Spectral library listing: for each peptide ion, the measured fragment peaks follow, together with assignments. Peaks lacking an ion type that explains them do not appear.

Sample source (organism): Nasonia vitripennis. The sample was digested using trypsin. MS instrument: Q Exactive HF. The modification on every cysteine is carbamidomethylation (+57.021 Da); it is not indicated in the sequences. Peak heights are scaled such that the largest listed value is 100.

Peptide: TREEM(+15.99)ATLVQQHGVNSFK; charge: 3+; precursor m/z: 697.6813
147.11 54 <y1>, 409.18 41 <b7-H2O^2+>, 418.18 27 <b7^2+>, 450.23 26 <y8-NH3^2+>, 465.72 32 <b8-H2O^2+>, 495.25 26 <y4>, 651.35 81 <y6>, 676.35 100 <p-CH4SO^3+>,
692.01 38 <p-NH3^3+>, 788.40 87 <y7>, 817.35 33 <b7-H2O>, 835.36 46 <b7>, 855.92 31 <b15^2+>, 884.45 34 <b8-CH4SO>, 899.44 48 <b16^2+>, 916.47 67 <y8>,
920.45 26 <a8>, 948.44 81 <b8>, 1027.50 33 <y9-NH3>, 1044.52 49 <y9>, 1047.52 68 <b9>, 1143.60 25 <y10>, 1175.57 29 <b10>
Match probability: 99%

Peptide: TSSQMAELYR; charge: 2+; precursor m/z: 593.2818
84.04 17 <imm. E-H2O>, 86.10 100 <imm. L/I>, 101.07 22 <imm. Q>, 102.06 14 <imm. E>, 136.08 35 <imm. Y>, 161.09 32 <a2>, 171.08 14 <b2-H2O>, 175.12 37 <y1>,
189.09 32 <b2>, 216.10 28 <internal SQ>, 258.11 16 <b3-H2O>, 338.18 10 <y2>, 451.27 17 <y3>, 580.31 25 <y4>, 651.35 54 <y5>, 782.38 64 <y6>,
893.42 11 <y7-NH3>, 910.44 17 <y7>, 997.48 34 <y8>
Match probability: 99%

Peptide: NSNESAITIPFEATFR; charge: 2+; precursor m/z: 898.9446
175.12 4 <y1>, 202.08 15 <b2>, 226.08 3 <internal NE-H2O>, 244.09 6 <internal NE>, 299.10 5 <b3-NH3>, 313.11 3 <internal SNE-H2O>, 316.12 4 <b3>, 331.12 5 <internal SNE>,
428.14 4 <b4-NH3>, 445.17 8 <b4>, 494.27 7 <y4>, 532.20 3 <b5>, 585.22 9 <b6-H2O>, 586.21 7 <b6-NH3>, 603.23 5 <b6>, 699.29 4 <b7-NH3>,
716.32 3 <b7>, 799.36 5 <b8-H2O>, 850.41 4 <y7-NH3>, 867.43 100 <y7>, 980.52 19 <y8>, 1081.56 57 <y9>, 1194.65 31 <y10>, 1265.69 17 <y11>,
1352.72 20 <y12>, 1481.76 6 <y13>
Match probability: 99%

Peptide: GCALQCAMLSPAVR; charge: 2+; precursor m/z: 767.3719
157.13 6 <internal AL-CO>, 175.12 23 <y1>, 185.13 8 <internal AL>, 218.06 25 <b2>, 242.15 7 <internal LQ>, 289.10 90 <b3>, 374.19 12 <a4>, 402.18 22 <b4>,
425.25 6 <y4-NH3>, 442.28 52 <y4>, 529.31 64 <y5>, 530.24 5 <b5>, 557.78 9 <y10-H2O^2+>, 642.39 44 <y6>, 773.43 42 <y7>, 844.47 53 <y8>,
1004.50 100 <y9>, 1115.53 15 <y10-NH3>, 1132.56 65 <y10>, 1245.64 19 <y11>, 1316.67 11 <y12>
Match probability: 99%

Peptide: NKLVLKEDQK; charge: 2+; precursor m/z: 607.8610
84.08 28 <imm. K-NH3>, 129.10 100 <y1-H2O>, 130.09 7 <y1-NH3>, 147.11 23 <y1>, 226.12 29 <b2-NH3>, 243.14 24 <b2>, 258.14 14 <y2-NH3>, 275.17 25 <y2>,
356.23 11 <b3>, 455.29 10 <b4>, 599.34 8 <p-NH3^2+>, 647.33 7 <y5>, 760.42 9 <y6>, 859.49 52 <y7>, 940.55 13 <b8>, 972.57 37 <y8>
Match probability: 99%

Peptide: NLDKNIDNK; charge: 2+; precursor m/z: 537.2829
84.08 34 <imm. K-NH3>, 86.10 29 <imm. L/I>, 87.06 12 <a1>, 88.04 12 <imm. D>, 129.10 89 <y1-H2O>, 130.09 13 <y1-NH3>, 147.11 34 <y1>, 200.14 100 <a2>,
228.13 34 <b2>, 244.13 23 <y2-NH3>, 261.16 71 <y2>, 343.16 9 <b3>, 366.20 8 <y6^2+>, 376.18 12 <y3>, 423.72 9 <y7^2+>, 454.23 8 <b4-NH3>,
471.26 14 <b4>, 480.26 15 <y8^2+>, 489.27 7 <y4>, 528.28 8 <p-H2O^2+>, 528.77 26 <p-NH3^2+>, 585.30 8 <b5>, 586.28 15 <y5-NH3>, 603.31 18 <y5>,
731.41 16 <y6>, 796.38 8 <b7-NH3>, 813.41 16 <b7>, 829.41 9 <y7-NH3>, 846.43 45 <y7>
Match probability: 99%